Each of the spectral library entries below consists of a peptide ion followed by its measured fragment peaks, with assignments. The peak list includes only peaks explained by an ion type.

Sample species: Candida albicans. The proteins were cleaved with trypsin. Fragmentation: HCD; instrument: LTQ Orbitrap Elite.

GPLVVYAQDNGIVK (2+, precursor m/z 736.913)
101.072 12 imm(Q)
127.088 44 a2
129.103 63 y1-H2O
130.087 34 y1-NH3
136.077 71 imm(Y)
147.114 60 y1
155.082 100 b2
171.113 8 internal-GI
183.150 34 internal-PL-CO
211.145 29 internal-PL
240.172 22 a3
246.184 14 y2
268.167 81 b3
339.241 55 a4
367.236 30 b4
530.336 14 y5
645.367 9 y6
773.420 10 y7
844.460 27 y8
1007.522 45 y9
1106.592 40 y10
1205.670 12 y11
Assignment confidence: 0.99